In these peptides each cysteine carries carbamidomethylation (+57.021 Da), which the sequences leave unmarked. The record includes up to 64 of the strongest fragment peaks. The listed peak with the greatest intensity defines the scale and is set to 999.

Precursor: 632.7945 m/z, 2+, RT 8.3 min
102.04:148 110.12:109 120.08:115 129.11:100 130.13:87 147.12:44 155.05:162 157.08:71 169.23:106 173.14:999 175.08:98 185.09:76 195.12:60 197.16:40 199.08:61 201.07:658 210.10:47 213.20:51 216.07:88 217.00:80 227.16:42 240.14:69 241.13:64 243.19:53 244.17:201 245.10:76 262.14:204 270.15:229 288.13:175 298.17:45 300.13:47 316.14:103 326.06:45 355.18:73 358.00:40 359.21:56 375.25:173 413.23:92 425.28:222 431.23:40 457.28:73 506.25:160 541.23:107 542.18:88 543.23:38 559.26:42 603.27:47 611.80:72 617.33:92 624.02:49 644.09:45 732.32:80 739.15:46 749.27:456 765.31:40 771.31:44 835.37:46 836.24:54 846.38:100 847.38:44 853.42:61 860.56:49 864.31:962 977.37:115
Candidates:
- AESLDDQMLSR	99%
Modified residues: none; Formula: C50H85N15O21S; Theoretical neutral mass: 1263.5765 Da; Precursor error: -1.6 ppm; Matched intensity: 59%; Cleavages seen: 8 of 10; Observed mass: 1263.574 Da; Stretches of unproven order: A1-E2, D6-Q7
Fragment assignments:
y1-H2O: 157.08
a2: 173.14
y1: 175.08
b2: 201.07
y2-H2O: 244.17
y2: 262.14
b3-H2O: 270.15
b3: 288.13
y3: 375.25
y4: 506.25
a6: 603.27
y5-NH3: 617.33
y6-NH3: 732.32
y6: 749.27
y7-H2O: 846.38
y7: 864.31
y8: 977.37

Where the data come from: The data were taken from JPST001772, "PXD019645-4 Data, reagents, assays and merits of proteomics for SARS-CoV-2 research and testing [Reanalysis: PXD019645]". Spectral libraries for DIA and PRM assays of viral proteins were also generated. Digested with trypsin. The spectra were recorded on Orbitrap Fusion Lumos. Fragment tolerance: 0.5 m/z.